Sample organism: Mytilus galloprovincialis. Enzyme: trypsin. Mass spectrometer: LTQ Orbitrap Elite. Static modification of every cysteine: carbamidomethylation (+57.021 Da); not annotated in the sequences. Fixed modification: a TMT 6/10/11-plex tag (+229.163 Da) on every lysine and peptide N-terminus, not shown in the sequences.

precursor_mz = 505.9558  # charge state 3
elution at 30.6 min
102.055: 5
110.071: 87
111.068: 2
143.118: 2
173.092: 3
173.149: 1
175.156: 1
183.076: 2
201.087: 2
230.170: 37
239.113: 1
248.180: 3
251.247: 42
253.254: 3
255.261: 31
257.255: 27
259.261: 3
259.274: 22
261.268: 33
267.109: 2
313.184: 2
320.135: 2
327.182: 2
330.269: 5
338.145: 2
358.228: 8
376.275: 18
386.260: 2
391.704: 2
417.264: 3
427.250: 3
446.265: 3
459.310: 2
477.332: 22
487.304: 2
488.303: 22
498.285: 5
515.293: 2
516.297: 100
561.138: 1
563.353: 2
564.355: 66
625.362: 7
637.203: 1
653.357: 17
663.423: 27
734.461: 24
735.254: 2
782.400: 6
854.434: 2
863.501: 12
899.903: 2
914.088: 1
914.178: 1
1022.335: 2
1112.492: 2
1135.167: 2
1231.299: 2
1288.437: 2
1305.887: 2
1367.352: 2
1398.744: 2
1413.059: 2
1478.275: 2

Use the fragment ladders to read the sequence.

The precursor at m/z 505.9558, charge 3+, has a neutral mass of 1514.846 Da.

Here is the y series, read from the C-terminus and starting from water plus a proton (19.018):
y1 376.275: +357.257 = K(+229.16)
y3 564.355: +188.080 = a gap (could be G + M, or S + T, in either order)
y4 663.423: +99.068 = V
y5 734.461: +71.038 = A
y6 863.501: +129.040 = E
The last y ion falls 652.35 short of MH+, which corresponds to an unresolved gap

b ladder, starting at 1.007 for a proton, read from the N-terminus:
b1 358.228: +357.221 = Q with the terminal +229.16
b3 516.297: +158.069 = a gap (could be A + S, or G + T, in either order)
b4 653.357: +137.060 = H
b5 782.400: +129.043 = E

The steps fix Q[gap 158.069]HEAV[gap 188.080]K, where a mass stands for residues that they leave open.

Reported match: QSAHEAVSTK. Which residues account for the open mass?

158.069 Da is SA, whose residues add up to 158.069.
188.080 Da is ST, whose residues add up to 188.080.
Total: 1514.846 Da calculated, 1514.846 Da from the precursor.

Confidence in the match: very high
Peak assignments:
immonium E: 102.055
immonium H: 110.071
internal-EA-CO: 173.092
internal-EA-H2O: 183.076
internal-EA: 201.087
cleaved tag: 230.170
internal-HE-CO: 239.113
internal-HE: 267.109
internal-AHE-H2O: 320.135
b4++: 327.182
internal-AHE: 338.145
b1: 358.228
y1: 376.275
b5++: 391.704
a2: 417.264
b2-H2O: 427.250
y2-H2O: 459.310
a3: 488.303
b3-H2O: 498.285
b3: 516.297
y3: 564.355
a4: 625.362
b4: 653.357
y4: 663.423
y5: 734.461
b5: 782.400
y6: 863.501